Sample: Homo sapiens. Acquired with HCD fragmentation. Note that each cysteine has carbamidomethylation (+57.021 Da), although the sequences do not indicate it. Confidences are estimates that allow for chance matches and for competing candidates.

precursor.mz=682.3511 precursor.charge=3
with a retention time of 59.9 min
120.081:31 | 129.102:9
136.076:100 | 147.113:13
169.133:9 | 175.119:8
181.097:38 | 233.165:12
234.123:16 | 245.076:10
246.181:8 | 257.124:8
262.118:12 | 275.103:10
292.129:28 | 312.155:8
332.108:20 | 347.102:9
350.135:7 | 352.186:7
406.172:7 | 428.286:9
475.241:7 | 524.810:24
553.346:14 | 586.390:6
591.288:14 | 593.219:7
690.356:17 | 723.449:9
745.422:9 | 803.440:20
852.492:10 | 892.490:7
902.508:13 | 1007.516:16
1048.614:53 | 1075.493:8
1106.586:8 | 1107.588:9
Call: YQNFSDEIPVEHQVLVK
Probability: 99%
Also possible: none in contention
Molecular formula: C93H141N23O29; Theoretical neutral mass: 2044.0266 Da; Precursor mass error: +2.4 ppm; Share of listed intensity explained: 64%; Bond coverage: 8 of 16; Neutral mass: 2044.031 Da
Ions assigned:
120.081:31 <immonium F> | 129.102:9 <y1-H2O>
136.076:100 <immonium Y> | 147.113:13 <y1>
169.133:9 <unassigned> | 175.119:8 <unassigned>
181.097:38 <unassigned> | 233.165:12 <unassigned>
234.123:16 <internal NF-CO> | 245.076:10 <internal DE>
246.181:8 <y2> | 257.124:8 <unassigned>
262.118:12 <internal NF> | 275.103:10 <b2-NH3>
292.129:28 <b2> | 312.155:8 <unassigned>
332.108:20 <internal SDE> | 347.102:9 <unassigned>
350.135:7 <internal FSD> | 352.186:7 <unassigned>
406.172:7 <b3> | 428.286:9 <unassigned>
475.241:7 <unassigned> | 524.810:24 <y9++>
553.346:14 <unassigned> | 586.390:6 <y5>
591.288:14 <internal PVEHQ> | 593.219:7 <unassigned>
690.356:17 <internal PVEHQV> | 723.449:9 <y6>
745.422:9 <unassigned> | 803.440:20 <unassigned>
852.492:10 <y7> | 892.490:7 <unassigned>
902.508:13 <unassigned> | 1007.516:16 <unassigned>
1048.614:53 <y9> | 1075.493:8 <unassigned>
1106.586:8 <unassigned> | 1107.588:9 <unassigned>